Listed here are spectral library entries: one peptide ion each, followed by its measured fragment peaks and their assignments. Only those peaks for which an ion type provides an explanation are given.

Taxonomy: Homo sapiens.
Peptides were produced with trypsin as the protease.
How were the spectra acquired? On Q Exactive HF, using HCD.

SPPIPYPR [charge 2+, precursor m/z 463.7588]
(136.076, 24) "immonium Y"
(157.097, 70) "a2"
(158.091, 11) "y1-NH3"
(175.119, 36) "y1"
(183.149, 22) "PI-CO internal"
(185.092, 25) "b2"
(211.144, 10) "PI internal"
(233.129, 11) "PY-CO internal"
(255.145, 45) "y2-NH3"
(261.123, 10) "PY internal"
(264.134, 8) "b3-H2O"
(272.171, 16) "y2"
(282.145, 15) "b3"
(308.196, 5) "PPI internal"
(515.262, 9) "y4-NH3"
(532.288, 76) "y4"
(645.370, 12) "y5"
(742.425, 100) "y6"
Conf.: 99%

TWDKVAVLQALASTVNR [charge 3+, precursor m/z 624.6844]
(157.134, 17) "AL-CO internal"
(158.092, 9) "y1-NH3"
(159.092, 15) "immonium W"
(171.113, 9) "VA internal"
(173.129, 9) "TV-CO internal"
(175.119, 38) "y1"
(185.128, 15) "AL internal"
(201.123, 9) "TV internal"
(242.150, 17) "LQ internal"
(260.140, 26) "a2"
(272.135, 18) "y2-NH3"
(288.134, 24) "b2"
(313.187, 9) "LQA internal"
(388.231, 13) "y3"
(403.160, 9) "b3"
(489.278, 19) "y4"
(576.310, 73) "y5"
(612.316, 9) "b5-H2O"
(629.334, 9) "y6-H2O"
(630.326, 16) "b5"
(647.347, 100) "y6"
(701.361, 18) "b6"
(760.432, 41) "y7"
(800.431, 26) "b7"
(831.469, 41) "y8"
(913.514, 12) "b8"
Conf.: 99%